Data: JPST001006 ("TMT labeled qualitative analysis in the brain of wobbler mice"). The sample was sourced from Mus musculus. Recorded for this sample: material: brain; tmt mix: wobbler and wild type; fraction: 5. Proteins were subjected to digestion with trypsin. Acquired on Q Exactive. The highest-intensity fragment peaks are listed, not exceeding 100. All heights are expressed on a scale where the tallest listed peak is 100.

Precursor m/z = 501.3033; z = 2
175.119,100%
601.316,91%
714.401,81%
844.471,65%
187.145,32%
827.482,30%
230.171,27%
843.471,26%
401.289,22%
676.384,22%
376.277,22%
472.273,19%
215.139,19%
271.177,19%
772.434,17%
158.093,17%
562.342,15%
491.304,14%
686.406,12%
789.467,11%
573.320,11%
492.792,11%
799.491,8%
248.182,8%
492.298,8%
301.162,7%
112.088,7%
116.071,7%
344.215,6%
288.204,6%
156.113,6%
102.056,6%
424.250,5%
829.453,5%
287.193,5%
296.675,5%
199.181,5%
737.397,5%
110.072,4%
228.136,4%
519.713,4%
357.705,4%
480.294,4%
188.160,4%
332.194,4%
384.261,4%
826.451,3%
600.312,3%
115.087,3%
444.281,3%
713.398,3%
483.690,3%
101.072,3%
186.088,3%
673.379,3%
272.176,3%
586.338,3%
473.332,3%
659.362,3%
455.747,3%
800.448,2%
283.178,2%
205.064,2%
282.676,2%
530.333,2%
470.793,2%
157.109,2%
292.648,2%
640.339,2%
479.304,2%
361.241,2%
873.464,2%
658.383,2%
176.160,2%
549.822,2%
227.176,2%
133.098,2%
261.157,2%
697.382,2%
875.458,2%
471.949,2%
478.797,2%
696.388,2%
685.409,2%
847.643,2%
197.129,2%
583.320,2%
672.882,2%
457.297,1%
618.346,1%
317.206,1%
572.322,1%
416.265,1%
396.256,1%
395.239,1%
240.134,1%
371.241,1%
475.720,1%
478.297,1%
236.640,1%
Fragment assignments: y1 (175.119), y2 (288.204), y3 (401.289), y4 (530.333), b1 (287.193), b2 (344.215), b3 (472.273), b4 (601.316), b5 (714.401), b6 (827.482), y1-H2O (157.109), y1-NH3 (158.093), y2-NH3 (271.177), y3-NH3 (384.261), b5-H2O (696.388), a3 (444.281), a4 (573.320), a5 (686.406), a6 (799.491), parent-H2O^2 (492.298), parent-NH3^2 (492.792), internal GQ (186.088), internal LI-CO (199.181), internal LI (227.176), immonium Q (101.072), immonium E (102.056), immonium R-NH3 (112.088), whole tag (230.171)
Proposed sequence: (+229.16)-GGQELIR (confidence 0.99)
PTMs: a TMT 6/10/11-plex tag on the N-terminus | Chemical formula: C40[13C]4H77N12[15N]O13 | Theoretical neutral mass: 1000.5868 Da | Backbone bonds with an ion: 6 of 6 | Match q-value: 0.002 | From protein: Intercellular adhesion molecule 5 (Icam5, Q60625) | Organism: Mus musculus | Precursor neutral mass: 1000.592 Da